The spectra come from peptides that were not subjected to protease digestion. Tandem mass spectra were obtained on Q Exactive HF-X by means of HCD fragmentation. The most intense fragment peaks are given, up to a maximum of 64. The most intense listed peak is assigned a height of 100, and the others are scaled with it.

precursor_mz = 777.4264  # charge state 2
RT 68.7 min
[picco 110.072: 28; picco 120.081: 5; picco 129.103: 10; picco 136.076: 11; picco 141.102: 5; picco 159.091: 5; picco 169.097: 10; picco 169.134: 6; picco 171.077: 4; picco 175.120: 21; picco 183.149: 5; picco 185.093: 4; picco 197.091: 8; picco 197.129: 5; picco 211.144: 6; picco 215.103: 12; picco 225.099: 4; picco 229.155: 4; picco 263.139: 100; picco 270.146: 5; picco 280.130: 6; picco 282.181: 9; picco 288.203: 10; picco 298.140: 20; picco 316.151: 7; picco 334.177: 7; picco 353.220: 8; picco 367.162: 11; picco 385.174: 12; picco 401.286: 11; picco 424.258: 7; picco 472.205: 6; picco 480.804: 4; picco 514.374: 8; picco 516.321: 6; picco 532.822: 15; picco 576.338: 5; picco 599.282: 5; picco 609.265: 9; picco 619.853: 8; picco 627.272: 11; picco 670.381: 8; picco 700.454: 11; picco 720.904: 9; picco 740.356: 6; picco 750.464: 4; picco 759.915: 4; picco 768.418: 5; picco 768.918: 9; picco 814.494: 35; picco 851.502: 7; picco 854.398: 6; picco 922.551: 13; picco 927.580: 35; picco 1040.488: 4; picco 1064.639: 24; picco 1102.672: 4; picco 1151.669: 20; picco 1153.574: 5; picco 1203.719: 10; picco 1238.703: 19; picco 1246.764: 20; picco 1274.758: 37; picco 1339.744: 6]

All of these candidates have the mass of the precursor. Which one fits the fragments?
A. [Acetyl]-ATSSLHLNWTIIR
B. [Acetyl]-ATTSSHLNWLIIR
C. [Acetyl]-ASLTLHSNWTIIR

Option: B; peptide: [Acetyl]-ATTSSHLNWLIIR.

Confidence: 0.99
Assigned peaks:
- 110.072: imm(H)
- 159.091: imm(W)
- 175.120: y(1)
- 197.091: b(2)-H2O
- 215.103: b(2)
- 225.099: int(SH)
- 288.203: y(2)
- 298.140: b(3)-H2O
- 316.151: b(3)
- 385.174: b(4)-H2O
- 401.286: y(3)
- 472.205: b(5)-H2O
- 514.374: y(4)
- 532.822: y(8) 2+
- 576.338: y(9) 2+
- 599.282: a(6)
- 609.265: b(6)-H2O
- 619.853: y(10) 2+
- 627.272: b(6)
- 670.381: y(11) 2+
- 700.454: y(5)
- 720.904: y(12) 2+
- 740.356: b(7)
- 768.418: precursor-H2O 2+
- 768.918: precursor-NH3 2+
- 814.494: y(6)
- 854.398: b(8)
- 927.580: y(7)
- 1040.488: b(9)
- 1064.639: y(8)
- 1151.669: y(9)
- 1153.574: b(10)
- 1238.703: y(10)
- 1339.744: y(11)